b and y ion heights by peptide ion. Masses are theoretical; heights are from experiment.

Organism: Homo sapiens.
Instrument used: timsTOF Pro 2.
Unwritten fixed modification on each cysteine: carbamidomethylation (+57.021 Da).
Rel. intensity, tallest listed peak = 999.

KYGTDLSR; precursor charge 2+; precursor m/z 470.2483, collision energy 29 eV
811.394	999 (y7)
648.331	711 (y6)
375.235	505 (y3)
591.310	443 (y5)
490.262	402 (y4)
292.166	309 (b2)

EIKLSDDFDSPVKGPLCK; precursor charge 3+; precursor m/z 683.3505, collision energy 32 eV
550.792	999 (y10^2)
517.280	833 (y4)
493.279	666 (y9^2)
782.869	513 (y14^2)
574.302	278 (y5)
839.411	278 (y15^2)
801.465	180 (y7)
449.763	166 (y8^2)
702.397	139 (y6)
898.518	139 (y8)
985.550	139 (y9)

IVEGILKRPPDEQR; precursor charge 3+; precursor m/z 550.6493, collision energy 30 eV
741.353	999 (y6)
547.247	854 (y4)
654.873	782 (y11^2)
719.394	652 (y12^2)
626.362	420 (y10^2)
303.178	362 (y2)
432.220	362 (y3)
768.928	348 (y13^2)
569.820	304 (y9^2)

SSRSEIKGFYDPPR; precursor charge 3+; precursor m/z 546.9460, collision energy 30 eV
369.224	999 (y3)
547.247	787 (b5)
546.795	648 (y9^2)
788.426	437 (b7)
496.762	417 (b9^2)
794.383	258 (y6)
660.331	192 (b6)
490.253	179 (y8^2)
272.172	159 (y2)
484.251	79 (y4)
635.807	79 (b11^2)
423.227	66 (b8^2)
578.293	66 (b10^2)
647.315	66 (y5)
979.500	66 (y8)

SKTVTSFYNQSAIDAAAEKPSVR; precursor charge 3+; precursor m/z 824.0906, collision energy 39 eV
464.764	999 (y9^2)
778.905	999 (y15^2)
393.727	973 (y7^2)
1243.595	960 (b11)
458.272	843 (y4)
771.875	791 (b14^2)
933.971	779 (y17^2)
1077.545	726 (y20^2)
977.487	700 (y18^2)
786.447	661 (y7)
622.301	649 (b11^2)
358.208	636 (y6^2)
517.298	623 (b5)
522.278	610 (y10^2)
657.854	610 (y13^2)
860.437	597 (y16^2)
1128.069	584 (y21^2)
604.330	571 (b6)
857.484	571 (y8)
586.367	558 (y5)
216.134	545 (b2)
1314.701	532 (y13)
1227.669	454 (y12)
578.820	441 (y11^2)
317.182	402 (b3)
1156.632	402 (y11)
751.398	389 (b7)
614.338	350 (y12^2)
578.785	337 (b10^2)
1028.505	337 (b9)
1028.011	324 (y19^2)
1043.548	324 (y10)
416.250	311 (b4)
715.410	311 (y6)
1148.576	285 (b22^2)
1314.632	285 (b12)
1556.803	272 (y15)
429.246	260 (y8^2)
928.521	260 (y9)
914.462	143 (b8)
1427.717	130 (b13)

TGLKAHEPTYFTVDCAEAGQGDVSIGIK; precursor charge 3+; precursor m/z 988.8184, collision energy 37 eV
788.451	999 (y8)
1519.706	560 (y15)
960.943	516 (b17^2)
1089.002	472 (b20^2)
973.531	384 (y10)
317.218	318 (y3)
623.317	318 (b11^2)
1324.619	307 (b25^2)
430.302	274 (y4)
737.394	252 (b7)
616.403	230 (y6)
996.462	230 (b18^2)
1175.026	121 (b22^2)
1404.679	121 (y14)
517.334	110 (y5)
780.888	110 (b14^2)
1044.568	110 (y11)

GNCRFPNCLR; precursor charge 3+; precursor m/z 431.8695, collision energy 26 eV
448.234	999 (y3)
562.277	973 (y4)
618.790	679 (y9^2)
561.768	538 (y8^2)
288.203	512 (y2)
659.329	423 (y5)
488.203	346 (b4)
635.272	295 (b5)
330.168	179 (y5^2)
806.398	166 (y6)
481.753	154 (y7^2)
732.325	128 (b6)